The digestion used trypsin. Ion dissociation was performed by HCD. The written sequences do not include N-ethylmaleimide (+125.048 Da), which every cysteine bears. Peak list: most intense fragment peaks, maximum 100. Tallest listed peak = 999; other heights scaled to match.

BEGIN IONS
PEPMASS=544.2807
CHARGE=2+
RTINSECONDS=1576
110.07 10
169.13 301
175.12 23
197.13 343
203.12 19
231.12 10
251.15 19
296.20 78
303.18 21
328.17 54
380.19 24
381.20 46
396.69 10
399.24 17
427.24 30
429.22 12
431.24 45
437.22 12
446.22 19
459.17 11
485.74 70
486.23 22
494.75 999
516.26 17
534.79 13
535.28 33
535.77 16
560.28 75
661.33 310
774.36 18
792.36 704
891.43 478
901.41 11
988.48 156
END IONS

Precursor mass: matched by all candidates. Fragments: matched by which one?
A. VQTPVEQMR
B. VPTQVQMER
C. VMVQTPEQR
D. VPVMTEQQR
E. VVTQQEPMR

Choice D, VPVMTEQQR. Number of matched b and y ions: 4 for A, 6 for B, 5 for C, 14 for D and 3 for E.

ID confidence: 99%
Fragment ions:
- y8++, 494.75
- y6+, 792.36
- y7+, 891.43
- b2+, 197.13
- y5+, 661.33
- a2+, 169.13
- y8+, 988.48
- b3+, 296.20
- y4+, 560.28
- y8-H2O++, 485.74
- int(PVM), 328.17
- y3+, 431.24
- precursor-H2O++, 535.28
- b4+, 427.24
- y1+, 175.12
- y8-NH3++, 486.23
- y2+, 303.18
- int(VM-CO), 203.12
- y7++, 446.22
- y6-H2O+, 774.36
- a4+, 399.24
- precursor-NH3++, 535.77
- y7-H2O++, 437.22
- int(PVMT), 429.22
- int(VM), 231.12
- y6++, 396.69